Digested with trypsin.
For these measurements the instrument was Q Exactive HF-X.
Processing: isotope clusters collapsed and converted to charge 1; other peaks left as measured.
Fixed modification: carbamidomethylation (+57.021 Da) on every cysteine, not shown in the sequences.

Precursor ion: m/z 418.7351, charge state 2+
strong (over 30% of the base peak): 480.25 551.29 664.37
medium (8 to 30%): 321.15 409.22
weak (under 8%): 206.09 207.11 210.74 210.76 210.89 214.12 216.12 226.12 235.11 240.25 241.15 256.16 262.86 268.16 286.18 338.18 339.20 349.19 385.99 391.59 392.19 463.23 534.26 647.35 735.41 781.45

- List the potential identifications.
  TAIAAAYR (confidence 99%)

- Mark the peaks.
  551.29: y5; 664.37: y6; 480.25: y4; 321.15: y2-NH3; 409.22: y3; 286.18: b3; 735.41: y7; 392.19: y3-NH3; 214.12: int AAA; 338.18: y2; 534.26: y5-NH3; 207.11: int AY-CO; 256.16: int AIA; 235.11: int AY; 268.16: b3-H2O; 463.23: y4-NH3; 647.35: y6-NH3; 339.20: b4-H2O

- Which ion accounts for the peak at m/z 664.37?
  At m/z 664.37: y6, corresponding to the last 6 residues (IAAAYR), charge 1+.

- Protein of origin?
  Phycobiliprotein ApcE (apcE, O68973, Picosynechococcus sp.), residues 729 to 736.

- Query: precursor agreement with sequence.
  Expected m/z 418.7349; deviation +0.5 ppm.

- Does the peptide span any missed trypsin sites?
  No site was missed.